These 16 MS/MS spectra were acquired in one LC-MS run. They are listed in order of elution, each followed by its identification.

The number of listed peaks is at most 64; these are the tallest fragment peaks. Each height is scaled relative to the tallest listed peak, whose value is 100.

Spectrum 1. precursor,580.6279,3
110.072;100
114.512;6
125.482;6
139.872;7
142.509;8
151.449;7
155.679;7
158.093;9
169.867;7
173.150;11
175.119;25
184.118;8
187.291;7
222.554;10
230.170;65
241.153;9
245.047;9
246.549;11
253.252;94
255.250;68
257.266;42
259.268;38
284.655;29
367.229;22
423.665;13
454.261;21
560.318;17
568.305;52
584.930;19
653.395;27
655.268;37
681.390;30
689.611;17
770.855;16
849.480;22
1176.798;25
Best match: [+229.1629]-HSNIPAHVSPC[+45.9877]FR
ID confidence: highly likely
Neutral mass: 1738.862 Da
Labelled peaks: H immonium 110.072, intact tag 230.170, b3 568.305, y5 655.268, b4 681.390, b3++ 284.655, a4 653.395, y1 175.119, b1 367.229, b6 849.480, b2 454.261, y1-NH3 158.093, b1++ 184.118

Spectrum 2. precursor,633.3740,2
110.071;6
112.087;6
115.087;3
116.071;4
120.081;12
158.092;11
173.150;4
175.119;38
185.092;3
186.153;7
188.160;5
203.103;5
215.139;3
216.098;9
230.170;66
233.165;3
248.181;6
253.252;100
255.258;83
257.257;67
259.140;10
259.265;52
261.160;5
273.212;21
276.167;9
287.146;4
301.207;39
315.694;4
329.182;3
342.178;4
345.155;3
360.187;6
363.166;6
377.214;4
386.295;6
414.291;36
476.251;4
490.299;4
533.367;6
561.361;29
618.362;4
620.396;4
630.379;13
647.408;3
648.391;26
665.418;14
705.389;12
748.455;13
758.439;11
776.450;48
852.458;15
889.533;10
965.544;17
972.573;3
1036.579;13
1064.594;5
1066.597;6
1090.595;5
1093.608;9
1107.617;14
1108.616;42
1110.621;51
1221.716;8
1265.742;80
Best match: (tmt)-ALFSQITTR
ID confidence: almost certain
Modifications: a TMT 6/10/11-plex tag on the N-terminus; Formula: C54[13C]4H97N14[15N]O16; Precursor error: -0.6 ppm; Share of listed intensity explained: 51%; Protein: NAD(P)-binding domain-containing protein (KIW84_034442, A0A9D4Y402); Position in protein: 320-328; Taxon: Pisum sativum; Neutral mass: 1264.733 Da
Labelled peaks: prec 1265.742, intact tag 230.170, b5 776.450, b1 301.207, y1 175.119, b2 414.291, b3 561.361, b4 648.391, a1 273.212, y8 965.544, y7 852.458, b4-H2O 630.379, a5 748.455, F immonium 120.081, y6 705.389, y1-NH3 158.092, b5-H2O 758.439, b6 889.533, y2-NH3 259.140, y2 276.167, y3-NH3 360.187, a3 533.367, int. FSQ 363.166, a2 386.295, R-NH3 immonium 112.087, int. LFSQ 476.251, y3 377.214, a4 620.396, y5 618.362, y4 490.299, int. SQI 329.182, b7-H2O 972.573, int. FSQ-H2O 345.155

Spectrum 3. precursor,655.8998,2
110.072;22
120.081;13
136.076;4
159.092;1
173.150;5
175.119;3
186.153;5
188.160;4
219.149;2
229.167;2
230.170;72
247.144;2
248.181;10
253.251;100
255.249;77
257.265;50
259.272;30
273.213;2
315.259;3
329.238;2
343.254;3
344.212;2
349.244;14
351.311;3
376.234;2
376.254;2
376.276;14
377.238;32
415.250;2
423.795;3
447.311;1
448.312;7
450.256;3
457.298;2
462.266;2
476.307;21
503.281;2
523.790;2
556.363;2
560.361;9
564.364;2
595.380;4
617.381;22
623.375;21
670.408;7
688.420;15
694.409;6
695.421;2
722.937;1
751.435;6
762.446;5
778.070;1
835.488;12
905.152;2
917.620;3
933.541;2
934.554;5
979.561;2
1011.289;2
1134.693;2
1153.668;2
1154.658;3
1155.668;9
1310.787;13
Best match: (tmt)-FVFAGPSK(tmt)
ID confidence: almost certain
Modifications: a TMT 6/10/11-plex tag on the N-terminus and a TMT 6/10/11-plex tag on K8; Formula: C58[13C]8H101N11[15N]2O14; Precursor error: +3.8 ppm; Share of listed intensity explained: 43%; Neutral mass: 1309.785 Da
Labelled peaks: intact tag 230.170, b1 377.238, y4 617.381, b3 623.375, b2 476.307, y5 688.420, y1 376.276, a1 349.244, F immonium 120.081, prec 1310.787, y6 835.488, y3 560.361, a2 448.312, y5-H2O 670.408, b4 694.409, b5 751.435, y7 934.554, a3 595.380

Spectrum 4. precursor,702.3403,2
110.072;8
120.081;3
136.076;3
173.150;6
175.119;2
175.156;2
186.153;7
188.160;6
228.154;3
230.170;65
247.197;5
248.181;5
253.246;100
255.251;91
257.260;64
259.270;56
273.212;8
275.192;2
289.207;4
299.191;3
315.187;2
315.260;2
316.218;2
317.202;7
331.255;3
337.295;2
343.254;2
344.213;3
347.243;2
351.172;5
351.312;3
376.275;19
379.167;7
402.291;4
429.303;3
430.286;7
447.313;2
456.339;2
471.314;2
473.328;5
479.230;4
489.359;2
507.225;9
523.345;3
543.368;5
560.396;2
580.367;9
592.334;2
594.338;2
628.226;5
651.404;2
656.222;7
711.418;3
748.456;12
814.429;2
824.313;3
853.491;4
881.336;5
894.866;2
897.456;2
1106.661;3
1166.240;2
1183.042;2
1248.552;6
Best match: [+229.1629]-C[+45.9877]QC[+45.9877]PAGFK[+229.1629]
ID confidence: highly likely
Neutral mass: 1402.666 Da
Labelled peaks: intact tag 230.170, y1 376.275, y5 748.456, b2 507.225, y3 580.367, b3 656.222, b1 379.167, a3 628.226, b6 881.336, a1 351.172, a2 479.230, F immonium 120.081, y2 523.345, b5 824.313, y6 897.456, y4 651.404

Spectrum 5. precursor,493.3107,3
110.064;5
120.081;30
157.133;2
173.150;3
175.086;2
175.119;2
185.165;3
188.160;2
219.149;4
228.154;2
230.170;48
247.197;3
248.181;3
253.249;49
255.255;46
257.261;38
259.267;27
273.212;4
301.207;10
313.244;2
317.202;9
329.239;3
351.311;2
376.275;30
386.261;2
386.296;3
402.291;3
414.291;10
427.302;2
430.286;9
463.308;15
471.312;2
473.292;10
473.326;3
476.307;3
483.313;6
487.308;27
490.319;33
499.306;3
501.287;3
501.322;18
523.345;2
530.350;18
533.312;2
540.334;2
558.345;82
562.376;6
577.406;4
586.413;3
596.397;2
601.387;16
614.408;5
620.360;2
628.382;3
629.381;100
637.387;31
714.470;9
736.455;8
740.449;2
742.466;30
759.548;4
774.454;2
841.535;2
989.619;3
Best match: (tmt)-SLGAAIVFNK(tmt)
ID confidence: almost certain
Modifications: a TMT 6/10/11-plex tag on the N-terminus and a TMT 6/10/11-plex tag on K10; Formula: C63[13C]8H118N14[15N]2O17; Precursor error: +2.2 ppm; Share of listed intensity explained: 61%; Protein: Probable aquaporin PIP-type 7a (TRG-31, P25794); Position in protein: 243-252; Taxon: Pisum sativum; Neutral mass: 1476.910 Da
Labelled peaks: b5 629.381, b4 558.345, intact tag 230.170, y2 490.319, y3 637.387, y1 376.275, F immonium 120.081, b6 742.466, b3 487.308, a4 530.350, a5 601.387, y2-NH3 473.292, a6 714.470, b2 430.286, b1 317.202, y4 736.455, a2 402.291, y3-NH3 620.360, b4-H2O 540.334, b7 841.535

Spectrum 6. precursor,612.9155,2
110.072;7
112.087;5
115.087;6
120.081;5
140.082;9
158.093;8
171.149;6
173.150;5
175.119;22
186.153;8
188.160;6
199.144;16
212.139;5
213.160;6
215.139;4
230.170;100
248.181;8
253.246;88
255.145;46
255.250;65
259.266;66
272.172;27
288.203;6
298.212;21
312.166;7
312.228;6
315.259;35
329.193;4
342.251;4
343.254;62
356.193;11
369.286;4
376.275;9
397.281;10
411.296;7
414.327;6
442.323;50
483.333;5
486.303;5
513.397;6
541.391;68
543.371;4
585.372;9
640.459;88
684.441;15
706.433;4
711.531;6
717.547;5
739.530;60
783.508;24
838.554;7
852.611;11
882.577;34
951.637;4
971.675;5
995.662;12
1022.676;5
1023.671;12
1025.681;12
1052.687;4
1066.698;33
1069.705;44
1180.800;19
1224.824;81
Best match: (tmt)-LVVVVITPR
ID confidence: almost certain
Modifications: a TMT 6/10/11-plex tag on the N-terminus; Formula: C55[13C]4H106N13[15N]O13; Precursor error: -0.3 ppm; Share of listed intensity explained: 64%; Protein: Phytocyanin domain-containing protein (KIW84_051134, A0A9D4WNC8); Position in protein: 123-131; Taxon: Pisum sativum; Neutral mass: 1223.816 Da
Labelled peaks: intact tag 230.170, b4 640.459, prec 1224.824, b3 541.391, b1 343.254, b5 739.530, b2 442.323, y2-NH3 255.145, a1 315.259, y8 882.577, y2 272.172, y7 783.508, y1 175.119, int. VVV 298.212, int. VV 199.144, y6 684.441, b6 852.611, y3-NH3 356.193, int. VVVV 397.281, y5 585.372, y1-NH3 158.093, int. VVVI 411.296, int. VVI 312.228, int. VV-CO 171.149, a5 711.531, a2 414.327, a3 513.397, int. VI 213.160, R-NH3 immonium 112.087, y4 486.303, int. IT 215.139

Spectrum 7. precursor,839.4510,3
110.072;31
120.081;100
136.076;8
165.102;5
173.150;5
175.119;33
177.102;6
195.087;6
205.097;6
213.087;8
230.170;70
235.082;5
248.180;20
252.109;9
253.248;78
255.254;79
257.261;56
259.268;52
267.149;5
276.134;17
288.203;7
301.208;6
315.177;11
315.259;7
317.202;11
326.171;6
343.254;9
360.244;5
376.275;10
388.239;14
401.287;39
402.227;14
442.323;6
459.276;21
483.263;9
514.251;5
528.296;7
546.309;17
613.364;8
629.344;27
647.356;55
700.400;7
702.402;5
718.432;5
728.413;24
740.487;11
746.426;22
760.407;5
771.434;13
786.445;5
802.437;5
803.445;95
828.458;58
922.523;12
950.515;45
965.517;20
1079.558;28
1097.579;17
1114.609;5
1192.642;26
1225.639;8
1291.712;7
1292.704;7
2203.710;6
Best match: (tmt)-SAASTVGFFQVINHGASPDLLR
ID confidence: almost certain
Modifications: a TMT 6/10/11-plex tag on the N-terminus; Formula: C110[13C]4H179N30[15N]O33; Precursor error: -3.0 ppm; Share of listed intensity explained: 68%; Protein: Fe2OG dioxygenase domain-containing protein (KIW84_061262, A0A9D4W1Y6); Position in protein: 86-107; Taxon: Pisum sativum; Neutral mass: 2515.331 Da
Labelled peaks: F immonium 120.081, b7 803.445, intact tag 230.170, y8 828.458, b5 647.356, b8 950.515, y3 401.287, y1 175.119, H immonium 110.072, y10 1079.558, b5-H2O 629.344, y11 1192.642, b6-H2O 728.413, b6 746.426, b3 459.276, y9 965.517, int. FQ 276.134, b4 546.309, b9 1097.579, b2 388.239, y7 771.434, a8 922.523, b1 317.202, int. NH 252.109, y9++ 483.263, int. PD 213.087, b10 1225.639, y5 613.364, y12 M+1 1292.704, y6 700.400, y12 1291.712, y2 288.203, b4-H2O 528.296, int. GF-CO 177.102, int. GF 205.097, int. PDL 326.171, int. HG 195.087, a6 718.432, a2 360.244

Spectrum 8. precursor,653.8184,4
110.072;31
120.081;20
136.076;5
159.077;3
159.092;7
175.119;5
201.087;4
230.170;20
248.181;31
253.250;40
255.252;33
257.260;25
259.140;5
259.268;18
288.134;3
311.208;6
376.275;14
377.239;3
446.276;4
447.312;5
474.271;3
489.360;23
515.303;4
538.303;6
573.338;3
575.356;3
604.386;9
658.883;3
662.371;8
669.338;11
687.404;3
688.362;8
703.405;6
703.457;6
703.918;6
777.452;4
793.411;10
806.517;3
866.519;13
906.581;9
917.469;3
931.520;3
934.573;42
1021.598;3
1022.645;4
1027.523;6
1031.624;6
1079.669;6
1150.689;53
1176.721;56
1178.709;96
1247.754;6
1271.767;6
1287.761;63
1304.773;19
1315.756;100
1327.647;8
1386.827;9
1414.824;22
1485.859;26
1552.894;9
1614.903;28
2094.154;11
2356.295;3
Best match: (tmt)-DGIFMPHWNMNANSVMYVTR
ID confidence: highly likely
Modifications: a TMT 6/10/11-plex tag on the N-terminus; Formula: C113[13C]4H175N30[15N]O31S3; Precursor error: +4.1 ppm; Share of listed intensity explained: 14%; Protein: Cupin type-1 domain-containing protein (KIW84_032049, A0A9D4XTC5); Position in protein: 435-454; Taxon: Pisum sativum; Neutral mass: 2611.244 Da
Labelled peaks: H immonium 110.072, F immonium 120.081, intact tag 230.170, y5 669.338, b5 793.411, b4 662.371, b9 1327.647, W immonium 159.092, b7 1027.523, y4 538.303, y1 175.119, y2-NH3 259.140, Y immonium 136.076, b3 515.303

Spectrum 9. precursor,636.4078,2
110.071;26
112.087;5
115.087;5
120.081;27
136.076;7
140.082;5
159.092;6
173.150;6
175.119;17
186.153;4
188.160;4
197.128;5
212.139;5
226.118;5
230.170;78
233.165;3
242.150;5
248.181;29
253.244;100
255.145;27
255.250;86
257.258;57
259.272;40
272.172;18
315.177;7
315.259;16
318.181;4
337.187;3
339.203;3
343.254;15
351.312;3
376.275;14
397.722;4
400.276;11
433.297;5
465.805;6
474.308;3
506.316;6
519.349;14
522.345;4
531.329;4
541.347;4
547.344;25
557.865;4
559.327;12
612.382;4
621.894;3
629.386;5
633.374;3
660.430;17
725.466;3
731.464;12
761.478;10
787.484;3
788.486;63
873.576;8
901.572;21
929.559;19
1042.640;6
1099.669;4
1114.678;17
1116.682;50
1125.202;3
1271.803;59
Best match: (tmt)-LGFLAGLVPR
ID confidence: almost certain
Modifications: a TMT 6/10/11-plex tag on the N-terminus; Formula: C58[13C]4H103N14[15N]O13; Precursor error: +3.6 ppm; Share of listed intensity explained: 45%; Protein: V-type proton ATPase subunit a (KIW84_074228, A0A9D4VTH7); Position in protein: 190-199; Taxon: Pisum sativum; Neutral mass: 1270.801 Da
Labelled peaks: intact tag 230.170, b6 788.486, prec 1271.803, y2-NH3 255.145, F immonium 120.081, b3 547.344, b7 901.572, y9 929.559, y2 272.172, b4 660.430, y1 175.119, a1 315.259, b1 343.254, a3 519.349, b5 731.464, b2 400.276, a7 873.576, R-NH3 immonium 112.087, int. LAG 242.150, y5 541.347, y6 612.382, int. GFL 318.181, y7 725.466

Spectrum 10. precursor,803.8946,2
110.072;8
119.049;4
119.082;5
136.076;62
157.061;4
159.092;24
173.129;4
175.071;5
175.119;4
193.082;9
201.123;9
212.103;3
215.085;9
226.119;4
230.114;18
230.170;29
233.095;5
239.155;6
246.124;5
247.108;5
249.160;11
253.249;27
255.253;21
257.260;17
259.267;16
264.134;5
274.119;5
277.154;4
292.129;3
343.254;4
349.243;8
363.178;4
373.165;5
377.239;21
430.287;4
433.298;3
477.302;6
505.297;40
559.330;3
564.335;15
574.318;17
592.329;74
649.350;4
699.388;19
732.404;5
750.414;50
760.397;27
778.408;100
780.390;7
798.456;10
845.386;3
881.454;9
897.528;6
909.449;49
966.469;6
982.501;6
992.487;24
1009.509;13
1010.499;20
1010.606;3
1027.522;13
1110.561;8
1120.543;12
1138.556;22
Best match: (tmt)-FQSWMTQYLSS
ID confidence: almost certain
Modifications: a TMT 6/10/11-plex tag on the N-terminus; Formula: C71[13C]4H108N15[15N]O21S; Precursor error: +2.9 ppm; Share of listed intensity explained: 75%; Protein: Dienelactone hydrolase domain-containing protein (KIW84_075466, A0A9D4VWR4); Position in protein: 264-274; Taxon: Pisum sativum; Neutral mass: 1605.775 Da
Labelled peaks: b4 778.408, b3 592.329, Y immonium 136.076, a4 750.414, b5 909.449, b2 505.297, intact tag 230.170, b4-H2O 760.397, b6-H2O 992.487, W immonium 159.092, b7 1138.556, b1 377.239, b6 1010.499, int. TQ 230.114, b3-H2O 574.318, a3 564.335, b7-H2O 1120.543, int. YL-CO 249.160, y2 193.082, a5 881.454, int. LS 201.123, int. MT-H2O 215.085, a7 1110.561, a1 349.243, a6 982.501, a2 477.302, int. SW-CO 246.124, int. SW 274.119, y2-H2O 175.071, int. MT 233.095, int. QY-CO 264.134, int. YL 277.154, int. LS-CO 173.129, int. TQ-H2O 212.103, int. QY 292.129

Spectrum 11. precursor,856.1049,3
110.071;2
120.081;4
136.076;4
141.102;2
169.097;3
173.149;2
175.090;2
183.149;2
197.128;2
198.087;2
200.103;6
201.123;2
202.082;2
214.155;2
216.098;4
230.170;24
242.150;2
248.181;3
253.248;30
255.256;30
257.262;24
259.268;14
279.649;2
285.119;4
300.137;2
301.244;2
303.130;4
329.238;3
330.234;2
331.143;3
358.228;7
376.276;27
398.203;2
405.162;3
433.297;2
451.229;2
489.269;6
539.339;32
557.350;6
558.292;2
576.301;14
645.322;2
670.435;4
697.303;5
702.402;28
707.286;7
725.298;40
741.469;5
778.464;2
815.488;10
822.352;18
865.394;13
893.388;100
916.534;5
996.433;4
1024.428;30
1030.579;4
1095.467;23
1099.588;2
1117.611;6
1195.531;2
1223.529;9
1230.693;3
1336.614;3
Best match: [+229.1629]-QMSC[+45.9877]PAMAQLLSNTLYYK[+229.1629]
ID confidence: highly likely
Protein: Proteasome subunit beta (KIW84_057504, A0A9D4X3D1); Position in protein: 88-105; Taxon: Pisum sativum; Neutral mass: 2565.293 Da
Labelled peaks: b6 893.388, b4 725.298, y2 539.339, b7 1024.428, y3 702.402, y1 376.276, intact tag 230.170, b8 1095.467, b5 822.352, b3 576.301, a6 865.394, y4 815.488, b9 1223.529, b1 358.228, b4-H2O 707.286, b2 489.269, y7 1117.611, int. AQ 200.103, a4 697.303, y5 916.534, int. SNT-H2O 285.119, a7 996.433, int. NT 216.098, Y immonium 136.076, y6 1030.579, int. SNT 303.130, b10 1336.614, int. PA 169.097, int. MAQ 331.143, y8 1230.693, int. SN 202.082, int. LS 201.123, b3-H2O 558.292, a1 330.234, int. QL-CO 214.155, int. PAM 300.137, int. QL 242.150, int. NT-H2O 198.087, int. PA-CO 141.102, a9 1195.531

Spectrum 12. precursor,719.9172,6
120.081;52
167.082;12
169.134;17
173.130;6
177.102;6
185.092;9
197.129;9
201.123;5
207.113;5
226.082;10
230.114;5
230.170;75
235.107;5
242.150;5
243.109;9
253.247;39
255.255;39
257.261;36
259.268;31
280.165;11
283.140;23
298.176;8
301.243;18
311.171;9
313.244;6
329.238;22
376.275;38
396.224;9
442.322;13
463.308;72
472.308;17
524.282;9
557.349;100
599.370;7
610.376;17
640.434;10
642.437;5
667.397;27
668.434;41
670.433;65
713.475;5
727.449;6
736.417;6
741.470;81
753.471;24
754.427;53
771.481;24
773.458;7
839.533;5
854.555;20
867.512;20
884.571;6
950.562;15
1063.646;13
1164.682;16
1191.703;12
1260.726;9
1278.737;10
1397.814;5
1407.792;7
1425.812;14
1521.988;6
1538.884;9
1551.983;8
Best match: (tmt)-VLDLTIPVNK(tmt)PGQLQSFLLSGTQNQPSLLSGFSK(tmt)
ID confidence: highly likely
Modifications: a TMT 6/10/11-plex tag on the N-terminus, a TMT 6/10/11-plex tag on K10 and a TMT 6/10/11-plex tag on K34; Formula: C188[13C]12H328N45[15N]3O56; Precursor error: -0.3 ppm; Share of listed intensity explained: 65%; Neutral mass: 4313.460 Da
Labelled peaks: b3 557.349, intact tag 230.170, y2 463.308, b4 670.433, y5 754.427, F immonium 120.081, y1 376.275, y4 667.397, b5-H2O 753.471, b5 771.481, int. PGQ 283.140, b1 329.238, y6 867.512, a1 301.243, int. PV-CO 169.134, y3 610.376, int. NK(tmt) 472.308, y9 1164.682, b2 442.322, int. PS-H2O 167.082, int. PSL-H2O 280.165, int. PGQL 396.224, int. QN 243.109, int. PGQLQ 524.282, int. PVN 311.171, int. PS 185.092, int. PV 197.129, b10 1551.983, int. PSL 298.176, b6 884.571, y5-H2O 736.417, a4 642.437, int. SF 235.107, int. LS 201.123, int. TQ 230.114, int. QL 242.150, int. SF-CO 207.113

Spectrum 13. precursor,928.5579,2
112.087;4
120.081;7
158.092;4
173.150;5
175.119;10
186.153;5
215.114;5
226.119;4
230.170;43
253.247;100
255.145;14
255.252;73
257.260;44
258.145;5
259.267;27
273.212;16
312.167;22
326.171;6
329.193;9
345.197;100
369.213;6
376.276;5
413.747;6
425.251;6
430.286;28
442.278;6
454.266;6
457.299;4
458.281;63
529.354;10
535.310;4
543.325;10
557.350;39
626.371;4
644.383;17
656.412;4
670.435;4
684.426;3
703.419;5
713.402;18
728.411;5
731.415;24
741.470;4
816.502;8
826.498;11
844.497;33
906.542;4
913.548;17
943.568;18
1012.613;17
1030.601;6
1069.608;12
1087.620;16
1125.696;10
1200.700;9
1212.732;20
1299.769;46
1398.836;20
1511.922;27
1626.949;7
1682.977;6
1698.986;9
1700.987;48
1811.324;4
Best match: (tmt)-DLVSSLVSGLLTIGPR
ID confidence: almost certain
Modifications: a TMT 6/10/11-plex tag on the N-terminus; Formula: C80[13C]4H147N20[15N]O25; Precursor error: +1.7 ppm; Share of listed intensity explained: 63%; Protein: ATP citrate synthase (KIW84_014433, A0A9D5BMQ5); Position in protein: 432-447; Taxon: Pisum sativum; Neutral mass: 1855.101 Da
Labelled peaks: b1 345.197, b2 458.281, y13 1299.769, intact tag 230.170, b3 557.350, b6 844.497, a2 430.286, y15 1511.922, b5 731.415, y3-NH3 312.167, y14 1398.836, y12 1212.732, b5-H2O 713.402, b7 943.568, b4 644.383, y10 1012.613, y9 913.548, b9 1087.620, y2-NH3 255.145, b9-H2O 1069.608, y11 1125.696, a3 529.354, y1 175.119, y5 543.325, y3 329.193, b10 1200.700, a6 816.502, b8 1030.601, int. TIGP 369.213, y4 442.278, y4-NH3 425.251, a5 703.419, int. SGL 258.145, y6 656.412, y1-NH3 158.092, b4-H2O 626.371, R-NH3 immonium 112.087

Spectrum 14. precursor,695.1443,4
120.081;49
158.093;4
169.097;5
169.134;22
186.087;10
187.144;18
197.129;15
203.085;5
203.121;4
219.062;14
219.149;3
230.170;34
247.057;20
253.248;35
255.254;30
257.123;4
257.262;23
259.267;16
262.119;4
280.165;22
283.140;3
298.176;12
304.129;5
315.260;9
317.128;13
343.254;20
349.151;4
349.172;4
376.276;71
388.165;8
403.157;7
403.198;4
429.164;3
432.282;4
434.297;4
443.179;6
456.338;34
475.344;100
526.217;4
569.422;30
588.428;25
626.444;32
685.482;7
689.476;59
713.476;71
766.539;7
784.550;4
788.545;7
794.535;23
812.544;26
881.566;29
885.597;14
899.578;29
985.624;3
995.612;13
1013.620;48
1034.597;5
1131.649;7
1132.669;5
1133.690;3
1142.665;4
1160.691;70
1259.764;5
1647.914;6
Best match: [+229.1629]-ILLGSVSNFVMANAPC[+45.9877]PVTIVK[+229.1629]
ID confidence: highly likely
Protein: C2.6 protein (C2.6, Q0WX62); Position in protein: 135-156; Taxon: Pisum sativum; Neutral mass: 2776.548 Da
Labelled peaks: y2 475.344, y1 376.276, b5 713.476, b9 1160.691, y4 689.476, F immonium 120.081, b8 1013.620, b2 456.338, intact tag 230.170, b4 626.444, b3 569.422, b7-H2O 881.566, b7 899.578, b6 812.544, y3 588.428, b6-H2O 794.535, int. PVT-H2O 280.165, int. PV-CO 169.134, b1 343.254, int. PC[+45.9877] 247.057, int. PV 197.129, y6 885.597, int. PC[+45.9877]-CO 219.062, b8-H2O 995.612, int. MAN 317.128, int. PVT 298.176, int. AN 186.087, a1 315.260, int. MANA 388.165, y5 788.545, a5 685.482, y8 1131.649, int. PC[+45.9877]PV 443.179, int. MA 203.085, b10 1259.764, y7 1034.597, int. AP 169.097, int. ANA 257.123, a6 784.550, int. SNF 349.151, y6-H2O++ 434.297, int. AN-CO 158.093, int. NF 262.119, a8 985.624, int. NAP 283.140

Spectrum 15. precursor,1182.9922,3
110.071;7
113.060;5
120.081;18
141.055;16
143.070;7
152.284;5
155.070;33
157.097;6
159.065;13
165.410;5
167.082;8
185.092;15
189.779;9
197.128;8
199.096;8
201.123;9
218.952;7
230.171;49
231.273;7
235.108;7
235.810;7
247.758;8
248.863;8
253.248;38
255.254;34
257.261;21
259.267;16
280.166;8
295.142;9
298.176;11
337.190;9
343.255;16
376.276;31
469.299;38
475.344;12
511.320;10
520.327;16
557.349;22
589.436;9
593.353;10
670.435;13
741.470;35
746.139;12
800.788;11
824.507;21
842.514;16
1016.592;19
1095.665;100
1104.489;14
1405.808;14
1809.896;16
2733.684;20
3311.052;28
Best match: [+229.1629]-IVDLATLTGAC[+45.9877]VVALGPSIAGVFSPSDELVK[+229.1629]
ID confidence: highly likely
Protein: Cytosol aminopeptidase domain-containing protein (KIW84_040262, A0A9D4X719); Position in protein: 450-480; Taxon: Pisum sativum; Neutral mass: 3545.955 Da
Labelled peaks: b9-H2O 1095.665, intact tag 230.171, b5 741.470, y1 376.276, b3 557.349, b6-H2O 824.507, y7 1016.592, F immonium 120.081, b6 842.514, b1 343.255, b4 670.435, y2 475.344, int. PSI 298.176, int. PSI-H2O 280.166

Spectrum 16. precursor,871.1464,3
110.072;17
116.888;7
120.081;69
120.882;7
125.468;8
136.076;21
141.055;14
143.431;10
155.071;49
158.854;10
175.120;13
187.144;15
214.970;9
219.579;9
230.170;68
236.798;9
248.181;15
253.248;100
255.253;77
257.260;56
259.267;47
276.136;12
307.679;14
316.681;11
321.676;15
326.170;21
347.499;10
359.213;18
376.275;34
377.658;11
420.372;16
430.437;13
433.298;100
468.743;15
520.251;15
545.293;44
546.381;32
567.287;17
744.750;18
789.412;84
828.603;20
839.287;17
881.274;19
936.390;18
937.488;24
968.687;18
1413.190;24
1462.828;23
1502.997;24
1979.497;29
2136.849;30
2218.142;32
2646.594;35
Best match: (tmt)-EWPFFQSTIDLIEMVLGK(tmt)
ID confidence: highly likely
Modifications: a TMT 6/10/11-plex tag on the N-terminus and a TMT 6/10/11-plex tag on K18; Formula: C118[13C]8H193N23[15N]2O32S; Precursor error: +0.0 ppm; Share of listed intensity explained: 33%; Protein: phosphoenolpyruvate carboxylase (KIW84_064879, A0A9D4WDV9); Position in protein: 918-935; Taxon: Pisum sativum; Neutral mass: 2610.417 Da
Labelled peaks: y2 433.298, b4 789.412, F immonium 120.081, intact tag 230.170, b2 545.293, y1 376.275, y3 546.381, b17-H2O 2218.142, b1 359.213

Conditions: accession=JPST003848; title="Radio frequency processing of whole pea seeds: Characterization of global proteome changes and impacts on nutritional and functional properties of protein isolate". Sample: Lathyrus oleraceus subsp. oleraceus. Proteins were proteolysed with trypsin. The instrument used was Q Exactive.